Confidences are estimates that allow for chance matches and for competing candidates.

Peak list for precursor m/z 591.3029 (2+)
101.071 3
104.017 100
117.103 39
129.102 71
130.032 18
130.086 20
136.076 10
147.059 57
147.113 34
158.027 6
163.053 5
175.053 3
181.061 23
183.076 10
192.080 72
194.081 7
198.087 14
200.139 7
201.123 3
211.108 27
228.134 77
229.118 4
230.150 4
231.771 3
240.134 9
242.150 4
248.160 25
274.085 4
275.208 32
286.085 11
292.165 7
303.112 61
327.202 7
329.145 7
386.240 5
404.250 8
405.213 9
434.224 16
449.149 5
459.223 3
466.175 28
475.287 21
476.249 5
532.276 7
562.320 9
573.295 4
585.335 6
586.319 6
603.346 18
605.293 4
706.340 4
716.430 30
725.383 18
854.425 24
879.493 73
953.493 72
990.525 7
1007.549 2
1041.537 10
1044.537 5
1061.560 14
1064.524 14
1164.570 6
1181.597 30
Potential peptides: {"C(pam)QYLQAEKK": "fairly high, 90%"}
Calculated monoisotopic mass: 1180.5910 Da | Bonds covered: 8 of 8 | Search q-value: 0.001 | Source protein: Myosin-9 (Myh9, Q8VDD5) | Residues: 931-939 | Taxon: Mus musculus | Observed mass: 1180.591 Da | Order not fixed by the main ion series: none
Assigned peaks:
101.071 3 imm. Q
104.017 100 ?
117.103 39 ?
129.102 71 y1-H2O
130.032 18 ?
130.086 20 y1-NH3
136.076 10 imm. Y
147.059 57 a1
147.113 34 y1
158.027 6 ?
163.053 5 ?
175.053 3 ?
181.061 23 ?
183.076 10 ?
192.080 72 ?
194.081 7 ?
198.087 14 ?
200.139 7 ?
201.123 3 ?
211.108 27 ?
228.134 77 ?
229.118 4 ?
230.150 4 ?
231.771 3 ?
240.134 9 ?
242.150 4 ?
248.160 25 ?
274.085 4 ?
275.208 32 y2
286.085 11 b2-NH3
292.165 7 ?
303.112 61 b2
327.202 7 ?
329.145 7 internal-QAE
386.240 5 y3-H2O
404.250 8 y3
405.213 9 internal-QYL
434.224 16 ?
449.149 5 b3-NH3
459.223 3 ?
466.175 28 b3
475.287 21 y4
476.249 5 internal-YLQA
532.276 7 ?
562.320 9 ?
573.295 4 ?
585.335 6 y5-H2O
586.319 6 y5-NH3
603.346 18 y5
605.293 4 ?
706.340 4 ?
716.430 30 y6
725.383 18 ?
854.425 24 ?
879.493 73 y7
953.493 72 ?
990.525 7 y8-NH3
1007.549 2 y8
1041.537 10 ?
1044.537 5 ?
1061.560 14 ?
1064.524 14 ?
1164.570 6 ?
1181.597 30 prec

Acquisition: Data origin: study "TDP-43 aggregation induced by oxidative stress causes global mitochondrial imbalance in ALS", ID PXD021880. Sampled organism(s): Mus musculus. Protein cleavage by trypsin. The mass spectrometer used for acquisition was Q Exactive HF. Fragment m/z values are singly charged equivalents where a charge could be assigned, and as recorded otherwise.